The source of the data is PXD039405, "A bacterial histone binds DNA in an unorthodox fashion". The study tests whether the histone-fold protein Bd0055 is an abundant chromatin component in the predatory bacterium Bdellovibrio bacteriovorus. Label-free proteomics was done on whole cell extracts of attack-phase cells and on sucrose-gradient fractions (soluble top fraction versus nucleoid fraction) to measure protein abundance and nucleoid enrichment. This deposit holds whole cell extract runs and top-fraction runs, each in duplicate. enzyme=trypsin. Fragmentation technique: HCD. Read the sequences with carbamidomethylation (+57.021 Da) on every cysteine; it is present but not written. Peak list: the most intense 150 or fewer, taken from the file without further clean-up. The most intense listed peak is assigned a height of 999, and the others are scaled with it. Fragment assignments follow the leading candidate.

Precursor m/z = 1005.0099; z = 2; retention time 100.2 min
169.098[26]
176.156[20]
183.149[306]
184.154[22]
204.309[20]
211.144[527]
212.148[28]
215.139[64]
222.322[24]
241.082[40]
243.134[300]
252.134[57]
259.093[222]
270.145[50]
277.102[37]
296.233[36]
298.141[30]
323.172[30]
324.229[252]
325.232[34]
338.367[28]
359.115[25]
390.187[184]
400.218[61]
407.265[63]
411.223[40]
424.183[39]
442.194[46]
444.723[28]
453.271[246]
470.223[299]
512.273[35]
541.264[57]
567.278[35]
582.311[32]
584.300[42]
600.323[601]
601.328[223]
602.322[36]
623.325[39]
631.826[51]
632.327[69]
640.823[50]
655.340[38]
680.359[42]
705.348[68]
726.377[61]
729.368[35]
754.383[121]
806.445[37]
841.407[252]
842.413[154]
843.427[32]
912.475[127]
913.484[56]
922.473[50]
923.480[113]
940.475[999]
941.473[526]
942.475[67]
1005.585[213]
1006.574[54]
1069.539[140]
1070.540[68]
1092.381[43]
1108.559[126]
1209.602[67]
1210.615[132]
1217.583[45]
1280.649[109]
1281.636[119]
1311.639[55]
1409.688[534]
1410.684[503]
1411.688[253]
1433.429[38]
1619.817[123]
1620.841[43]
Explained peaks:
y2: 277.102
y3: 390.187
y5: 600.323
y6: 729.368
y10: 1069.539
b4: 400.218
b6: 584.300
b7: 655.340
b8: 726.377
b9: 841.407
b10: 940.475
b12: 1108.559
b13: 1209.602
b14: 1280.649
b14++: 640.823
b15: 1409.688
b15++: 705.348
b17: 1619.817
y2-H2O: 259.093
y5-H2O: 582.311
b6-NH3: 567.278
b10-H2O: 922.473
b14-H2O++: 631.826
a10: 912.475
internal AP: 169.098
internal PI-CO: 183.149
internal PI: 211.144
internal IE-CO: 215.139
internal IE: 243.134
internal PAT-H2O: 252.134
internal PAT: 270.145
internal EAP: 298.141
internal PII: 324.229
internal AEPI: 411.223
internal PSAAD: 442.194
internal EPII: 453.271
internal PATAE: 470.223
internal PSAADV: 541.264
internal PI-CO isotope: 184.154
internal PI isotope: 212.148
internal PII isotope: 325.232
y5 isotope: 601.328
b14-H2O++ isotope: 632.327
b9 isotope: 842.413
a10 isotope: 913.484
b10 isotope: 941.473
b10 2nd isotope: 942.475
y10 isotope: 1070.540
b15 isotope: 1410.684
b15 2nd isotope: 1411.688
Candidates, best first: {"KAEAPSAADVPATAEPIIEE": 0.99}
PTMs: none
Molecular formula: C87H141N21O33
Calculated monoisotopic mass: 2008.0001 Da
Share of listed intensity explained: 84%
Bonds covered: 12 of 19
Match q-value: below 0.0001
Source protein: Type II secretion system protein GspD (B9G79_10885, A0A1Z3N9B1)
Order taken from the database: K1-A4, P5-S6, P11-A12, P16-I17